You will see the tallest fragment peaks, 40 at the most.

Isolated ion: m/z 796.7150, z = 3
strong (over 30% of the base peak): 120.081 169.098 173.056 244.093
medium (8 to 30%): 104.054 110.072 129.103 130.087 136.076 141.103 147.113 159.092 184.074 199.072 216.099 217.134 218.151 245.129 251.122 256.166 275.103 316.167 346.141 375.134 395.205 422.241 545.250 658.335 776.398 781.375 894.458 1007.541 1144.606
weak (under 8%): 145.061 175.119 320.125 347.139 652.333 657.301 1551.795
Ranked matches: {"DGAMFPAFPFYHLIETEGFAK": 0.99}
Modifications: none | Calculated monoisotopic mass: 2387.1296 Da | Error: -2.7 ppm | Cleavages seen: 12 of 20 | Source protein: Mannan polymerase complexes MNN9 subunit (NCU02635, Q7SDH5) | Residues the ladder does not order: D1-G2, F5-F8, P9-Y11, T16-E17, G18-F19
Fragment annotation: 104.054 is Imm-M, 110.072 is Imm-H, 120.081 is Imm-F, 129.103 is y1-18, 130.087 is y1-17, 136.076 is Imm-Y, 141.103 is internal PA-28, 145.061 is a2, 147.113 is y1, 169.098 is internal PA, 173.056 is b2, 216.099 is a3, 217.134 is internal FP-28, 218.151 is y2, 244.093 is b3, 245.129 is internal FP, 316.167 is internal FPA, 347.139 is a4, 375.134 is b4, 422.241 is y4, 545.250 is internal PFYH, 652.333 is y6, 658.335 is internal PFYHL, 776.398 is y13(2+), 781.375 is y7, 894.458 is y8, 1007.541 is y9, 1144.606 is y10, 1551.795 is y13

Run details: Sample species: Neurospora crassa. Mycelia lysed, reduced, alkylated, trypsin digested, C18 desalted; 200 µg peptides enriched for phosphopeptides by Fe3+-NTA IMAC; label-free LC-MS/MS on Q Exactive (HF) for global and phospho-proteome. Recorded for this sample: strain: FGSC 2489; genotype: wild type; medium: Vogel's salts, pre-grown on 2% sucrose; treatment: cellobiose; dose: 0.5%; time: 2 minute. The peptides come from proteins digested with trypsin.